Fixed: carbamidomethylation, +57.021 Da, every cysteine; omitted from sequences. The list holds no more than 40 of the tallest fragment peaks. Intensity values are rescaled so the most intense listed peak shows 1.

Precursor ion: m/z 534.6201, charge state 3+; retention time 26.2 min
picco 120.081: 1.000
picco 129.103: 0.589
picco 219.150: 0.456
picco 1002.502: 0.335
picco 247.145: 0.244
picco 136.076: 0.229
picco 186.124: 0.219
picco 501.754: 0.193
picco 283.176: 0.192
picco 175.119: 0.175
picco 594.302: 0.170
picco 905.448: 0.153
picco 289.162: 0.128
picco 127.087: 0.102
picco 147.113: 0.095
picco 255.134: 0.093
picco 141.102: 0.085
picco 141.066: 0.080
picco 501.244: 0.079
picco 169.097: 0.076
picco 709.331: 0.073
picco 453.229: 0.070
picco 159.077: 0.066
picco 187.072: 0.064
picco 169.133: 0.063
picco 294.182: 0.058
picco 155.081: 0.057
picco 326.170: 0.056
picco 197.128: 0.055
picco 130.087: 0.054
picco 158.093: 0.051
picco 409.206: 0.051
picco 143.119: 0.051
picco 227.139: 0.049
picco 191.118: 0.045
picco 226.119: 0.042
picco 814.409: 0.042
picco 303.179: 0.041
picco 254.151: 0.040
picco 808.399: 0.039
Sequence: VFAPGKPPVDYQGAR (prob. 99%)
Modified residues: none | Theoretical neutral mass: 1600.8362 Da | Error: +1.4 ppm | Intensity explained: 73% | Backbone bonds with an ion: 8 of 14 | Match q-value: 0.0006 | Measured neutral mass: 1600.838 Da | Stretches of unproven order: V1-F2, A3-K6, Y11-Q12, G13-A14
Fragment matches: 175.119 is y1 +R, 303.179 is y3 +GA, 594.302 is y5 +YQ, 709.331 is y6 +D, 808.399 is y7 +V, 905.448 is y8 +P, 453.229 is y8++, 1002.502 is y9 +P, 501.754 is y9++, 247.145 is b2 +VF, 158.093 is y1-NH3, 219.150 is a2, 127.087 is int(PG-CO), 141.102 is int(AP-CO), 155.081 is int(PG), 169.097 is int(AP), 169.133 is int(PV-CO), 186.124 is int(GK), 197.128 is int(PV), 226.119 is int(APG), 283.176 is int(PGK), 294.182 is int(PPV), 409.206 is int(PPVD), 120.081 is F immonium, 136.076 is Y immonium

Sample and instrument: Protease for the digest: trypsin. How were the ions fragmented? By HCD.